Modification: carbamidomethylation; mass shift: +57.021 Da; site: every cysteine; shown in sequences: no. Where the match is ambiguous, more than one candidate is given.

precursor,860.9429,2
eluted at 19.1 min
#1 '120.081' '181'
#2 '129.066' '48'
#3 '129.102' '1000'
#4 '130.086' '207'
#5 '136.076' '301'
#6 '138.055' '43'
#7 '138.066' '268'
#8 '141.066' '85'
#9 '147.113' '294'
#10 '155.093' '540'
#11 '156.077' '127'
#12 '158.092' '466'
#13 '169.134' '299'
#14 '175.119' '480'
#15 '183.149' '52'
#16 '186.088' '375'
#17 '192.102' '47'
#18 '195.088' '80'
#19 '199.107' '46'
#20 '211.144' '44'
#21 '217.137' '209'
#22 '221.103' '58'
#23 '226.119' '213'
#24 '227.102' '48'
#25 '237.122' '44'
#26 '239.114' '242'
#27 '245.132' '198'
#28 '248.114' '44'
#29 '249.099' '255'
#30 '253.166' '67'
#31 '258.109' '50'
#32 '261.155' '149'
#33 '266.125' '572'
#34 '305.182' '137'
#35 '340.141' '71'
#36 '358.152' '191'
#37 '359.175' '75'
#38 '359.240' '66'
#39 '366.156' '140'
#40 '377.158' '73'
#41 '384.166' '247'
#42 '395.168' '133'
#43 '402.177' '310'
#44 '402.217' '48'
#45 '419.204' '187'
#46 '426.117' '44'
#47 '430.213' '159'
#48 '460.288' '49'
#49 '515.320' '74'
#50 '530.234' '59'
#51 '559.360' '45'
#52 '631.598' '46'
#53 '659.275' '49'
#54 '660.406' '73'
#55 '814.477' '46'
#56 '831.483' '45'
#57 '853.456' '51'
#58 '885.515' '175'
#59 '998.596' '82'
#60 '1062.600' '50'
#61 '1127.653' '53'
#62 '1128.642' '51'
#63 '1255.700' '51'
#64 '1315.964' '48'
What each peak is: {"y1 +R": 175.119, "y3 +AL": 359.240, "y4 +T": 460.288, "y5 +V": 559.360, "y6 +T": 660.406, "y10": 1062.600, "b3 +YTH": 402.177, "b4 +Q": 530.234, "b5 +E": 659.275, "y1-NH3": 158.092, "y8-CH4SO": 814.477, "y9-CH4SO": 885.515, "y10-CH4SO": 998.596, "y12-CH4SO": 1255.700, "b3-H2O": 384.166, "a2": 237.122, "int(HQE-H2O)": 377.158, "int(HQE)": 395.168, "immonium Y": 136.076}
Suggested sequence: YTHQEIAM[Oxidation]ATVTALR (99%)
PTMs: oxidation on M8; Formula: C74H121N21O24S; Theoretical neutral mass: 1719.8614 Da; Precursor error: +5.7 ppm; Share of listed intensity explained: 28%; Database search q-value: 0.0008; Measured neutral mass: 1719.871 Da

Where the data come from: Digestion was done with trypsin. The fragmentation method was HCD, and the measurements were made on Q Exactive.